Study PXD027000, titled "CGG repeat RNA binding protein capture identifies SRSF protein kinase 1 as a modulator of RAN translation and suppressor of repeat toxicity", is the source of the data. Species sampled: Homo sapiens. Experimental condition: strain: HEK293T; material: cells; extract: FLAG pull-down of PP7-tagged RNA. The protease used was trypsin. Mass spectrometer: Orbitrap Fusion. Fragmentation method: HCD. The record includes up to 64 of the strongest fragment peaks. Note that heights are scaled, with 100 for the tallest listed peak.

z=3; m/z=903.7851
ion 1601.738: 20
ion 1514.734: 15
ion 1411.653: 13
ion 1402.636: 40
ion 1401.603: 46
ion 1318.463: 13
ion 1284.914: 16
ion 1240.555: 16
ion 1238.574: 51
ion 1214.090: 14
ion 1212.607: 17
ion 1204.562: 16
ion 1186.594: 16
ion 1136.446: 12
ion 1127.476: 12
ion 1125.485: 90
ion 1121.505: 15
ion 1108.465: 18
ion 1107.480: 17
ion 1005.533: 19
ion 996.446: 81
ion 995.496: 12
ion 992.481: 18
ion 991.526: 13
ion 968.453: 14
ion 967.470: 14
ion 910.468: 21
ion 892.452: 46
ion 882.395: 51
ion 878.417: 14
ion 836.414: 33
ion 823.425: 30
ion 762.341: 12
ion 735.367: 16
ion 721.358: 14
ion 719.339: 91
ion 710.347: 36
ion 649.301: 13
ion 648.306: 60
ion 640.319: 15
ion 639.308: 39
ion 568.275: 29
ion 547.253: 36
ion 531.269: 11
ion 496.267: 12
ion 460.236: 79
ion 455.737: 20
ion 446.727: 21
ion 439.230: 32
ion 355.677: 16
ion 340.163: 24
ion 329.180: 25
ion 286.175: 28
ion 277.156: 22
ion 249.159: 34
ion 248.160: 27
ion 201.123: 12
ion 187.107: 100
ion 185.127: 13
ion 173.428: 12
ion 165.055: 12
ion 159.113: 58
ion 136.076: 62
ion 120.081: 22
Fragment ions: 185.127 y1 | 329.180 y3 | 547.253 y5 | 648.306 y6 | 719.339 y7 | 882.395 y8 | 996.446 y9 | 1125.485 y10 | 1238.574 y11 | 1514.734 y13 | 1601.738 y14 | 1212.607 y24++ | 187.107 b2 | 286.175 b3 | 995.496 b12 | 1107.480 y10-H2O | 1108.465 y10-NH3 | 159.113 a2 | 201.123 int. LS | 249.159 int. IY-CO | 277.156 int. IY | 340.163 int. PGGGA | 439.230 int. PGGGAV | 136.076 imm(Y)
Call: SVVPGGGAVEAALSIYLENYATSMGSR[Label:13C(6)15N(4)], probability 99%
Molecular formula: C111[13C]6H187N27[15N]4O40S | Precursor mass error: -0.7 ppm | Protein's organism: Homo sapiens | Observed mass: 2708.333 Da | Stretches of unproven order: S1-V2, P4-A12, I15-Y16, S23-M24, G25-S26